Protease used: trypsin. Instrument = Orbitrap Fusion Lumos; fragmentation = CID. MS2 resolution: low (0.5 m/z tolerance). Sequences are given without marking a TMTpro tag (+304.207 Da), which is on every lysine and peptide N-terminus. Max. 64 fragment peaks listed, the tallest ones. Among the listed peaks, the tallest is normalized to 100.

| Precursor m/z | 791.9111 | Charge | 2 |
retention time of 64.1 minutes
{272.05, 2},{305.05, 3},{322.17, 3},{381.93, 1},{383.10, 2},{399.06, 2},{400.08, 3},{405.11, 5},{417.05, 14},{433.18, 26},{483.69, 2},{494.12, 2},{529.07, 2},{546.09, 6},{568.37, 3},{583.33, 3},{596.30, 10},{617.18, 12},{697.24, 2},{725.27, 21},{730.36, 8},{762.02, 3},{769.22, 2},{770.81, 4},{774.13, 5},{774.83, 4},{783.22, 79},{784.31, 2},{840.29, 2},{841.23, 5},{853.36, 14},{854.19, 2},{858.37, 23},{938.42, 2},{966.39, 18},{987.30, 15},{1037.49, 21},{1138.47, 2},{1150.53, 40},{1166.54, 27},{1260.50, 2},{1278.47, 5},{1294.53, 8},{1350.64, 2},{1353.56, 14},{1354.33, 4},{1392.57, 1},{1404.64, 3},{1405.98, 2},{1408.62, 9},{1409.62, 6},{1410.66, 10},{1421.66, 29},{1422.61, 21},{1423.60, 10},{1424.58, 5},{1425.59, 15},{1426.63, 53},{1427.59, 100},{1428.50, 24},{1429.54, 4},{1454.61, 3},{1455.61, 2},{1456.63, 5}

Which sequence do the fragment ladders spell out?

Precursor: m/z 791.9111; charge: 2+; neutral mass: 1581.808 Da.

y fragments, read from the C-terminus, starting with one water and one proton (19.018):
y ion 417.05: +398.03 = a gap, left open
y ion 546.09: +129.04 = E
y ion 617.18: +71.09 = A
y ion 730.36: +113.18 = L/I
y ion 858.37: +128.01 = Q
y ion 987.30: +128.93 = E
y ion 1150.53: +163.23 = Y
Step from the last y ion to MH+: 432.28 = Q with the terminal +304.21

Reading from the N-terminal end, the b series starts at a proton (1.007):
b1 433.18: +432.17 = Q with the terminal +304.21
b2 596.30: +163.12 = Y
b3 725.27: +128.97 = E
b4 853.36: +128.09 = Q
b5 966.39: +113.03 = L/I
b6 1037.49: +71.10 = A
b7 1166.54: +129.05 = E
b8 1294.53: +127.99 = Q
b9 1408.62: +114.09 = N
From the last b ion to the whole peptide (MH+, less water): 156.18 = R

Sequence matched: QYEQLAEQNR (theoretical mass 1581.807 Da). These steps cannot tell L from I.

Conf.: high, 99%
Ions assigned:
417.05,y3
546.09,y4
617.18,y5
730.36,y6
858.37,y7
987.30,y8
1150.53,y9
433.18,b1
596.30,b2
725.27,b3
853.36,b4
966.39,b5
1037.49,b6
1166.54,b7
1294.53,b8
1408.62,b9
272.05,y2-NH3
399.06,y3-H2O
400.08,y3-NH3
405.11,a1
568.37,a2
1138.47,a7
783.22,precursor-H2O²⁺
854.19,b4 13C
1409.62,b9 13C